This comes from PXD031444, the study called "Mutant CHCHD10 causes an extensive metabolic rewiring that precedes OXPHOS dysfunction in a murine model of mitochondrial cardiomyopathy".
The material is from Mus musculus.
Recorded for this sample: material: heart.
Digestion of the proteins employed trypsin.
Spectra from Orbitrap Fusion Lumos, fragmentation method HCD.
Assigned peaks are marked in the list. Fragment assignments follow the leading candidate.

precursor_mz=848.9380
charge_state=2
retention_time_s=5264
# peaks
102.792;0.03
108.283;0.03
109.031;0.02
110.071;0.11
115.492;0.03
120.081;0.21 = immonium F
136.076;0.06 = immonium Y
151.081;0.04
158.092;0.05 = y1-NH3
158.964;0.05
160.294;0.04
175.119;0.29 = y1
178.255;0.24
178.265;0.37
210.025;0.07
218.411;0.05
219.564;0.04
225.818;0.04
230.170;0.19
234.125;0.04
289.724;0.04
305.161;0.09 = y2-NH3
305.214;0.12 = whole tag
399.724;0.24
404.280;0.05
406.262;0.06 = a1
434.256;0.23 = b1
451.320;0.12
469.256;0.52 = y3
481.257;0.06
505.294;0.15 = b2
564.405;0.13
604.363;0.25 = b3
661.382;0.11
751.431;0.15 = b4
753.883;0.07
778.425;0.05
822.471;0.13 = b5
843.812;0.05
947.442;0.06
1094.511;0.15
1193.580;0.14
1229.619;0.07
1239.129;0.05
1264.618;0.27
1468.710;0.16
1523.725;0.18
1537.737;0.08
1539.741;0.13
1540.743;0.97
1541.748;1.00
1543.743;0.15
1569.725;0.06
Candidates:
  (tmtpro)-EAVFAQYDFFR	firm
Calculated monoisotopic mass: 1695.8581 Da
Error: +1.9 ppm
Matched intensity: 29%
Cleavages seen: 7 of 10
Neutral mass: 1695.861 Da
Residues whose order the peaks leave open: Q6-D8